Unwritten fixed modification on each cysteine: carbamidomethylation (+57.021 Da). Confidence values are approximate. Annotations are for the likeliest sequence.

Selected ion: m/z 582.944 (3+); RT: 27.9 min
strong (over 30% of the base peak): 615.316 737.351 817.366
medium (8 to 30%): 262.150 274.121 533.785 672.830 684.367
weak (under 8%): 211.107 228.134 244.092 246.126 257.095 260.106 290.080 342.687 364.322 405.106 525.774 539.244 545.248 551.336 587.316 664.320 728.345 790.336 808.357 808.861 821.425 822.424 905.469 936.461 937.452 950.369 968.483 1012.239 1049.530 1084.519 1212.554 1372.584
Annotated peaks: 262.15 -> y2 +SR; 587.32 -> y5 +PVE; 684.37 -> y6 +P; 342.69 -> y6^2; 533.79 -> y9^2 +PRE; 615.32 -> y10^2 +Y; 672.83 -> y11^2 +D; 737.35 -> y12^2 +E; 817.37 -> y13^2 +C; 545.25 -> y13^3; 274.12 -> b2 +IC; 1049.53 -> y9-17; 664.32 -> y11-17^2; 728.35 -> y12-18^2; 808.36 -> y13-18^2; 246.13 -> a2; 290.08 -> CE internal; 405.11 -> CED internal
Proposed sequence: ICEDYPREPPVESR
Certainty: 99%
Other possibilities: -
PTMs: only the fixed ones
Theoretical neutral mass: 1745.8043 Da
Share of listed intensity explained: 81%
Cleavages seen: 8 of 13
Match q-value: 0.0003
Taxon: Chaetomium thermophilum
Neutral mass: 1745.810 Da

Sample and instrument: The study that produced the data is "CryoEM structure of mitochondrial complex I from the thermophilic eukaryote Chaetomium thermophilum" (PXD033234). The biological material was derived from Thermochaetoides thermophila. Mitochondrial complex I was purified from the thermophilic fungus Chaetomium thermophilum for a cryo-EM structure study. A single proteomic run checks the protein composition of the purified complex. Experimental condition: material: purified mitochondrial complex I. Digested with trypsin. Precursors were fragmented using HCD; instrument: Orbitrap Fusion Lumos.